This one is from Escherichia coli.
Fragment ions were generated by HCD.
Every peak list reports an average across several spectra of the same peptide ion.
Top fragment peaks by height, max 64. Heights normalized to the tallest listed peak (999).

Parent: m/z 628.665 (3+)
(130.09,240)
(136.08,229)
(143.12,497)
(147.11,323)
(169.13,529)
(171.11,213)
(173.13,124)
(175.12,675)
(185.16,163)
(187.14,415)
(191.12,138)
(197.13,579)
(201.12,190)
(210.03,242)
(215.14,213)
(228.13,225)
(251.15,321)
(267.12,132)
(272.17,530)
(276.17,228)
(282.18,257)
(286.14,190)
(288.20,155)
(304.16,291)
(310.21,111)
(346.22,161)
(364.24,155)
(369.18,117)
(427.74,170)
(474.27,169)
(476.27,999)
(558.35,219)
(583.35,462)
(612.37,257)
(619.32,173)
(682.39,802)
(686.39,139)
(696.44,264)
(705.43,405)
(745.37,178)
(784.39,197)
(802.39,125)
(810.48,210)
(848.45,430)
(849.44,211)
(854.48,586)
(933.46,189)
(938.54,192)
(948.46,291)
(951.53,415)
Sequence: HLIYSTSMPPAQAQALR
Confidence in the match: almost certain, 99%
Modified residues: none
Elemental formula: C83H134N24O24S
Calculated monoisotopic mass: 1882.9724 Da
Intensity explained: 30%
Backbone bonds with an ion: 7 of 16
Protein's organism: Escherichia coli
Order taken from the database: H1-L2, Y4-M8, P10-A11, Q12-A15
Assigned peaks:
mz,ion
476.27,y9++
175.12,y1
854.48,y8
951.53,y9
251.15,b2
136.08,Imm-Y
784.39,b7-H2O
933.46,b8
427.74,y8++
346.22,b3-H2O
364.24,b3
288.20,y2
686.39,y6